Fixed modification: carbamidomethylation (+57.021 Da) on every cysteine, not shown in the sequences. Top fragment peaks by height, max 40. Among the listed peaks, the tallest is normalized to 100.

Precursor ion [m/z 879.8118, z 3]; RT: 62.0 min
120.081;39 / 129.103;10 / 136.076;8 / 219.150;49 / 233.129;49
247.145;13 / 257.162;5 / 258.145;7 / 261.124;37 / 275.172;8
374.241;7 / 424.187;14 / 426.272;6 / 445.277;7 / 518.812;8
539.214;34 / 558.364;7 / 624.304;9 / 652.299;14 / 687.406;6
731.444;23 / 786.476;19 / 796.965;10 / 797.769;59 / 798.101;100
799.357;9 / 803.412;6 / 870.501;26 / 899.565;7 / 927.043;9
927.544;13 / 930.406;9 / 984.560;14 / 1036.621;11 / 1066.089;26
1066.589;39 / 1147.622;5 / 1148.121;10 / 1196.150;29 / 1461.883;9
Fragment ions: 275.172 (y2 +QK); 374.241 (y3 +V); 445.277 (y4 +A); 558.364 (y5 +L); 687.406 (y6 +E); 786.476 (y7 +V); 899.565 (y8 +I); 1036.621 (y9 +H); 518.812 (y9 2+); 1461.883 (y13); 731.444 (y13 2+); 796.965 (y14 2+ +M); 870.501 (y15 2+ +F); 927.043 (y16 2+ +I); 984.560 (y17 2+ +D); 1066.089 (y18 2+ +Y); 1147.622 (y19 2+ +Y); 1196.150 (y20 2+ +P); 797.769 (y20 3+); 247.145 (b2 +FV); 129.103 (y1-H2O); 257.162 (y2-H2O); 258.145 (y2-NH3); 219.150 (a2); 233.129 (internal PY-CO); 261.124 (internal PY); 424.187 (internal PYY); 426.272 (internal PSLK); 539.214 (internal PYYD); 652.299 (internal PYYDI); 120.081 (Imm-F); 136.076 (Imm-Y); 798.101 (y20 3+ 13C); 927.544 (y16 2+ 13C); 1066.589 (y18 2+ 13C); 1148.121 (y19 2+ 13C)
Likeliest peptide: FVPYYDIFMPSLKHIVELAVQK
P(correct): 0.99
Molecular formula: C128H193N27O31S
Source protein: Ran-binding protein 6 (RANBP6, O60518)
Position in protein: 535-556
Taxon: Homo sapiens
Measured neutral mass: 2636.414 Da

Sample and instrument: The sample is from Homo sapiens. The proteins underwent trypsin digestion. Acquired with HCD fragmentation.